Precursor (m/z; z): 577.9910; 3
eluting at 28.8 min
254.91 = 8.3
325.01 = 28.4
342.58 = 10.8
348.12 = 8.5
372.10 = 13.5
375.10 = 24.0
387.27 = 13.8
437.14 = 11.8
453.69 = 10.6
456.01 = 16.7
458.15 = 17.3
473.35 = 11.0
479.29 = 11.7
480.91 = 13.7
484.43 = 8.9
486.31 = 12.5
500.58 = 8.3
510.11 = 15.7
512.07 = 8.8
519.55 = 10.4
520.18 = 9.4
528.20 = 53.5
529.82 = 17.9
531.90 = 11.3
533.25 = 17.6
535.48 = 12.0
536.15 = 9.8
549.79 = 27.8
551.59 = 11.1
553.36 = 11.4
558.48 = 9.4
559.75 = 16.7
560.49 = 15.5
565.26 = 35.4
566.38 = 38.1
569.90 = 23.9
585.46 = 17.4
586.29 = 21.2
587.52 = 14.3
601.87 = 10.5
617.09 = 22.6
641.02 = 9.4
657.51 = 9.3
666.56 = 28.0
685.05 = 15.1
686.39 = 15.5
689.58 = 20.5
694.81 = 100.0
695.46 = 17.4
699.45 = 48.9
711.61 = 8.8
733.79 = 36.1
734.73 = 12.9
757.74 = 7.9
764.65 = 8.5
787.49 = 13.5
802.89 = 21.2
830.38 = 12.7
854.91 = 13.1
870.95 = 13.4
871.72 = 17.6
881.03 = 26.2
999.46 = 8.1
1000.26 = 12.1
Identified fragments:
* 473.35 = y_4
* 586.29 = y_5 +L
* 733.79 = y_6 +F
* 601.87 = y_11++
* 694.81 = y_13++ +GE
* 757.74 = b_9
* 999.46 = b_11 +NK
* 500.58 = b_11++
* 734.73 = y_6 iso1
Proposed peptide: GASKGEGLGNKFLANIR (99%)
Formula: C75H126N24O23
Monoisotopic mass: 1730.9428 Da
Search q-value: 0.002
From protein: Ribosome-binding ATPase YchF (ychF, A0A2T5IIE0)
Position in protein: 79-95
Organism: Trichococcus patagoniensis
Neutral mass: 1730.951 Da
Order taken from the database: G1-K4, G5-E6, G7-G9, N10-K11, A14-R17

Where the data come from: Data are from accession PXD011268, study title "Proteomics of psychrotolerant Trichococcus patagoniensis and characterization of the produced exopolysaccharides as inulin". Sample from Trichococcus patagoniensis. The enzyme used for digestion was trypsin. Measured on LTQ Orbitrap (CID). MS2 resolution: low (0.5 m/z tolerance).